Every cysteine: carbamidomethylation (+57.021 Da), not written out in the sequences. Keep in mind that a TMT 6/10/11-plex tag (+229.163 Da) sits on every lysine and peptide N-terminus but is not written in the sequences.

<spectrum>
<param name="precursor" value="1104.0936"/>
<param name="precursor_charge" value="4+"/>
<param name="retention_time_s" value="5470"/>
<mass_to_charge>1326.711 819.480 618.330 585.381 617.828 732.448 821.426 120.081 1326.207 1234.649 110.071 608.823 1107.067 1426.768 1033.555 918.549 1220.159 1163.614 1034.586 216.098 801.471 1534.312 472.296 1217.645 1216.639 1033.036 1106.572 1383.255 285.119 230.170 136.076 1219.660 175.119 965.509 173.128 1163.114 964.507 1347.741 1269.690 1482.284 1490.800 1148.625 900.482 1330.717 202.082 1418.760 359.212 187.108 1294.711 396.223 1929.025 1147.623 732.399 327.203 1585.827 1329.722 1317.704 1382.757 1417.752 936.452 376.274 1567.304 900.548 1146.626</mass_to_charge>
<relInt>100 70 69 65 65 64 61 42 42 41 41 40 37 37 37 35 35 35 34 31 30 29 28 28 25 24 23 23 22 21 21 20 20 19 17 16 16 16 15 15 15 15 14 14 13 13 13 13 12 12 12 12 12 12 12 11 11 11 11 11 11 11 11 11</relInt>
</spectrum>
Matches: {"ELLFSVDNSISQSIGGVILFHETLYQKDSQGNLFR": 0.99}
Modified residues: only the fixed ones; Molecular formula: C194[13C]8H316N48[15N]2O60; Intensity explained: 69%; Backbone bonds with an ion: 19 of 34; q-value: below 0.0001; From protein: Fructose-bisphosphate aldolase B (Aldob, Q91Y97); Protein's organism: Mus musculus
Ion assignments: imm(H) 110.071, imm(F) 120.081, imm(Y) 136.076, y1 175.119, SV internal 187.108, NS internal 202.082, SQ internal 216.098, whole tag 230.170, IGGV internal 327.203, b1 359.212, b2 472.296, b3 585.381, b4 732.448, b5-H2O 801.471, b5 819.480, y7 821.426, b6-H2O 900.548, b6 918.549, y8 936.452, y14^2 964.507, y15^2 1033.036, y16^2 1106.572, y16^2 M+1 1107.067, b8 1147.623, b8 M+1 1148.625, y17^2 1163.114, y17^2 M+1 1163.614, b9-H2O 1216.639, b9-H2O M+1 1217.645, y18^2 1219.660, y18^2 M+1 1220.159, b9 1234.649, y21-NH3^2 1317.704, y21^2 1326.207, y21^2 M+1 1326.711, b10-H2O 1329.722, b10-NH3 1330.717, b10 1347.741, y22^2 1382.757, y22^2 M+1 1383.255, b11-NH3 1417.752, b11-NH3 M+1 1418.760

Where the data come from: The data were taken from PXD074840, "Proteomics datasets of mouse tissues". The biological source of the sample is Mus musculus. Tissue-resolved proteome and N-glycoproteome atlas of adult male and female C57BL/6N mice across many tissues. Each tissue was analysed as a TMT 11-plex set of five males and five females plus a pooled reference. The digestion used trypsin. These are HCD spectra acquired on Orbitrap Exploris 240.